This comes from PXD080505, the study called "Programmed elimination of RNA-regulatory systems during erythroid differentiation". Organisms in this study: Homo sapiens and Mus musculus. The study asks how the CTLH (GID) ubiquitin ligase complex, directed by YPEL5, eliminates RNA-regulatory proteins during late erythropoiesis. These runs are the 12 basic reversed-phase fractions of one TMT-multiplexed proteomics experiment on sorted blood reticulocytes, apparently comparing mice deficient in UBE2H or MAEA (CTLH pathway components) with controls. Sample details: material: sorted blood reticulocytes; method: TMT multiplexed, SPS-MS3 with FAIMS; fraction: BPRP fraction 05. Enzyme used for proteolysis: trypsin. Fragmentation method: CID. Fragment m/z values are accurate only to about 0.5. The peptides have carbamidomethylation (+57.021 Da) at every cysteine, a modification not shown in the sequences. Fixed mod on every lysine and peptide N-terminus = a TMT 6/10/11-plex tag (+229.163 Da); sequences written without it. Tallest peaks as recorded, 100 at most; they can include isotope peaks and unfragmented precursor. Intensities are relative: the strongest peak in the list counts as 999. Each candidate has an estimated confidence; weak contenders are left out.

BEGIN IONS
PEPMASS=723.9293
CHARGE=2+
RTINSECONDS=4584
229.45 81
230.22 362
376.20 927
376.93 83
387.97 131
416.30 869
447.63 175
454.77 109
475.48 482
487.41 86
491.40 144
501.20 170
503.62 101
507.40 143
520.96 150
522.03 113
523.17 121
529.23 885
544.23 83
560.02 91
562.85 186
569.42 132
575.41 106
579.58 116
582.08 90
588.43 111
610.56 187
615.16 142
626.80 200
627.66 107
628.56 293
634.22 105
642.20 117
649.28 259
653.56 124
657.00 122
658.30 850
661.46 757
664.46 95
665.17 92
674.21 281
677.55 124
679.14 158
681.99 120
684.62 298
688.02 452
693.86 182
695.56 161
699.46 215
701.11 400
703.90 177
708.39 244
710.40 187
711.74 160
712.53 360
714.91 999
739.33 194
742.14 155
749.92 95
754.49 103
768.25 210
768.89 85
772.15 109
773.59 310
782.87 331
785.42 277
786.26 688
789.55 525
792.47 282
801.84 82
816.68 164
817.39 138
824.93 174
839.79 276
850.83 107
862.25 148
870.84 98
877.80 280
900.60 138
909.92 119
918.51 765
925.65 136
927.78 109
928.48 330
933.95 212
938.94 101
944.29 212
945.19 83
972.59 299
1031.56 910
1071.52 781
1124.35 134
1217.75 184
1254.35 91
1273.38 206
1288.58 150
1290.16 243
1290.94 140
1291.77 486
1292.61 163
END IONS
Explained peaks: 376.20 [y1] | 416.30 [b1] | 475.48 [y2] | 501.20 [a2] | 529.23 [b2] | 658.30 [b3] | 661.46 [y3] | 714.91 [p-H2O++] | 786.26 [b4] | 789.55 [y4] | 918.51 [y5] | 972.59 [b5] | 1031.56 [y6] | 1071.52 [b6]
Likeliest peptide: WIEQWVK
ID confidence: confident, 99%
Elemental formula: C65[13C]8H109N13[15N]2O15
Calculated mass: 1445.8437 Da
Explained intensity: 40%
Cleavages seen: 6 of 6
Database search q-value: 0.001
Source protein: Adenylate kinase isoenzyme 6 (Ak6, Q8VCP8)
Location: 162-168
Measured neutral mass: 1445.844 Da
Order taken from the database: none